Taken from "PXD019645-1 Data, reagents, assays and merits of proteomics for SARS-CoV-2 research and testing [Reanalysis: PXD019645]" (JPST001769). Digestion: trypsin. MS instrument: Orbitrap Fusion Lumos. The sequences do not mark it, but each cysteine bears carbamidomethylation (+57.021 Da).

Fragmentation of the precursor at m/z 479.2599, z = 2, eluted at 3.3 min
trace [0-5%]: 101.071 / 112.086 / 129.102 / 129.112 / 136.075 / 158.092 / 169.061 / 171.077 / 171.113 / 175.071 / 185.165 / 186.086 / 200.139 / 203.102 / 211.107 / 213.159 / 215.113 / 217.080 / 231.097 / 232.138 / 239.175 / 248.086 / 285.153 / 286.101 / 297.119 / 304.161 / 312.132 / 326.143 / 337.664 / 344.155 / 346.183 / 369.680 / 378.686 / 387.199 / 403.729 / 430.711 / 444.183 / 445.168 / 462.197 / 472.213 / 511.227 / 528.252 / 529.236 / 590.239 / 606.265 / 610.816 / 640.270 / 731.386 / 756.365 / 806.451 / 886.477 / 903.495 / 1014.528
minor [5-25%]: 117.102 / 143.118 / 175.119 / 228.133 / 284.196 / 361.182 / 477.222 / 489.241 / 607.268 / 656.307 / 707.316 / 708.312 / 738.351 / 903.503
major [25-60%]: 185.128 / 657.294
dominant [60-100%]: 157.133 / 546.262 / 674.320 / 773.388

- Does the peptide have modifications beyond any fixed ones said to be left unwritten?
  No, none to report.

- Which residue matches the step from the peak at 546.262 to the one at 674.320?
  Taking the difference yields 128.058, in agreement with glutamine (Q), residue mass 128.059.

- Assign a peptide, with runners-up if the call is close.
  #1 AIVQGQGER (confidence 99%)

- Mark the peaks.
  101.071: immonium Q, 112.086: immonium R-NH3, 129.112: immonium R, 157.133: a2, 158.092: y1-NH3, 175.119: y1, 185.128: b2, 185.165: internal IV-CO, 186.086: internal QG, 200.139: internal VQ-CO, 213.159: internal IV, 228.133: internal VQ, 284.196: b3, 285.153: internal VQG, 304.161: y2, 337.664: y6++, 344.155: y3-NH3, 361.182: y3, 378.686: y7-NH3++, 387.199: y7++, 472.213: y4-NH3, 489.241: y4, 528.252: y5-H2O, 529.236: y5-NH3, 546.262: y5, 656.307: y6-H2O, 657.294: y6-NH3, 674.320: y6, 756.365: y7-NH3, 773.388: y7, 886.477: y8

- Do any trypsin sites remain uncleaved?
  Missed cleavages: none.

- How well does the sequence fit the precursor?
  The expected m/z is 479.2592, making the error +1.4 ppm.

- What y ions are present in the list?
  y1, y2, y3, y4, y5, y6, y7 and y8.